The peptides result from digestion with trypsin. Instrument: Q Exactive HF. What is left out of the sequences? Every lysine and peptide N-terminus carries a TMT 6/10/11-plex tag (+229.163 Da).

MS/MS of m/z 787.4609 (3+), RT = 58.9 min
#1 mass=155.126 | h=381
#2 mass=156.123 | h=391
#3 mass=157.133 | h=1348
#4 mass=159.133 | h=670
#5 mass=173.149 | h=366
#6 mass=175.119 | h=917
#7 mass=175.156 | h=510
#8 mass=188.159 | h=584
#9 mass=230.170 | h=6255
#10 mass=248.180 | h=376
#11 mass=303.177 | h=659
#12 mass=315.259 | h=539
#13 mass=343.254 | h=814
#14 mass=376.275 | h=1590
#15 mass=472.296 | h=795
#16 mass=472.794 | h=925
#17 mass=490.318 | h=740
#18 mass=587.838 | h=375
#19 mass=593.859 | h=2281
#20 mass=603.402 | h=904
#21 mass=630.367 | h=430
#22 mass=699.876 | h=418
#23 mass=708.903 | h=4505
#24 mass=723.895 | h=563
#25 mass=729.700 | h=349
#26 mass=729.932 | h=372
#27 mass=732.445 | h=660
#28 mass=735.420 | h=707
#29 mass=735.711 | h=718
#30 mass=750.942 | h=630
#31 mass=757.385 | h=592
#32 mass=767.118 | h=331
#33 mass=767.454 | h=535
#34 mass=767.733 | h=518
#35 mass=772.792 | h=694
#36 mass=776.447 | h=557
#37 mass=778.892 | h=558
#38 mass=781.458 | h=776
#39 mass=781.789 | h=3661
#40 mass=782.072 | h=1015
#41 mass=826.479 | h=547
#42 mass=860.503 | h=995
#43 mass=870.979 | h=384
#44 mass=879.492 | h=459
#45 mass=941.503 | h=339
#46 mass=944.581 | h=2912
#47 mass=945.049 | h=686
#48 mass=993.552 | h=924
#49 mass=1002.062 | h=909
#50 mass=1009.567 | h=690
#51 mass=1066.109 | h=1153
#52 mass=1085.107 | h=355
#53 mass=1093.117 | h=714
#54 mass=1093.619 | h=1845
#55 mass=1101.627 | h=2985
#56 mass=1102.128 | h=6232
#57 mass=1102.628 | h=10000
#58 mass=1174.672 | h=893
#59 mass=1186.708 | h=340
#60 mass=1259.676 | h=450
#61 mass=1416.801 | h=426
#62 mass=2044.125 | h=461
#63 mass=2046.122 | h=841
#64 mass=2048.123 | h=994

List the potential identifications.
1) LEKDTEGLRQELNK (0.99)

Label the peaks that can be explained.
[(376.275, "y1"), (490.318, "y2"), (603.402, "y3"), (732.445, "y4"), (860.503, "y5"), (1186.708, "y8"), (593.859, "y8(2+)"), (1416.801, "y10"), (708.903, "y10(2+)"), (945.049, "y12(2+)"), (630.367, "y12(3+)"), (1009.567, "y13(2+)"), (343.254, "b1"), (472.296, "b2"), (944.581, "b4"), (472.794, "b4(2+)"), (1174.672, "b6"), (587.838, "b6(2+)"), (750.942, "b9(2+)"), (879.492, "b11(2+)"), (870.979, "b11-NH3(2+)"), (315.259, "a1"), (781.458, "precursor-H2O(3+)"), (781.789, "precursor-NH3(3+)"), (230.170, "cleaved tag")]